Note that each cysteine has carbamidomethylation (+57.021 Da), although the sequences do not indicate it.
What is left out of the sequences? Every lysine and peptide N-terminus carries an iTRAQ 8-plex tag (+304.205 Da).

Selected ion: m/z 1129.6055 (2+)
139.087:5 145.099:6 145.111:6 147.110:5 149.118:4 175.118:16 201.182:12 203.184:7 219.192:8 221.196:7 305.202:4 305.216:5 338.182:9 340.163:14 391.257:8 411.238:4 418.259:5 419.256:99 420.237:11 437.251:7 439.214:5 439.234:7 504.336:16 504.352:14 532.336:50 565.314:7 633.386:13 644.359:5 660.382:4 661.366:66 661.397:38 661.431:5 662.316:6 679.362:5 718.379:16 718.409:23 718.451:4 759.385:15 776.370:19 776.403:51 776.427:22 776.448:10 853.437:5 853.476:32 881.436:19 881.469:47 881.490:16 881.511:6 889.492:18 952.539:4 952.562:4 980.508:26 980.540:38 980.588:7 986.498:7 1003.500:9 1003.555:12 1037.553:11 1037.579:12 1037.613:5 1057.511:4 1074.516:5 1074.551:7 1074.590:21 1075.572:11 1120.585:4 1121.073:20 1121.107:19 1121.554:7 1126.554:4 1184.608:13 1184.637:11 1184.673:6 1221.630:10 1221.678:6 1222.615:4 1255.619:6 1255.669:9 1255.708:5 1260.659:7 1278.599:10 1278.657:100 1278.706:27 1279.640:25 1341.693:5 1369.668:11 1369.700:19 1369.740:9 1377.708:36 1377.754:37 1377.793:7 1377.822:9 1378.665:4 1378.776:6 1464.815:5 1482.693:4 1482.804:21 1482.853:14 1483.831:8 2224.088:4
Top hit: NLEGYVGFANLPNQVYR 99%
Mods: only the fixed ones | Theoretical neutral mass: 2257.1798 Da | Precursor error: +7.4 ppm | Explained intensity: 50% | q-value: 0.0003 | Source protein: Septin (SEPTIN7, A0ABI7WMC4) | Position in protein: 26-42 | Neutral mass: 2257.196 Da | Order taken from the database: E3-G4
Assignments: 175.12 y1 | 338.18 y2 | 340.16 int(PNQ) | 391.26 a1 | 419.26 b1 | 437.25 y3 | 504.35 a2 | 532.34 b2 | 565.31 y4 | 633.39 a3 | 644.36 b3-NH3 | 662.32 y5-NH3 | 679.36 y5 | 718.41 b4 | 759.39 y6-NH3 | 776.40 y6 | 853.48 a5 | 881.47 b5 | 889.49 y7 | 952.54 a6 | 980.54 b6 | 986.50 y8-NH3 | 1037.55 b7 | 1074.55 y9 | 1120.59 p-H2O^2 | 1121.07 p-NH3^2 | 1184.64 b8 | 1221.63 y10 | 1255.67 b9 | 1278.66 y11 | 1369.70 b10 | 1377.71 y12 | 1482.80 b11

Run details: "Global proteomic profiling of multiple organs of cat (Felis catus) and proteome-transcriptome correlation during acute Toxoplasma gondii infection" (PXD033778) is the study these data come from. Source species: Felis catus. enzyme=trypsin. The experiment used TripleTOF 5600 as its mass spectrometer.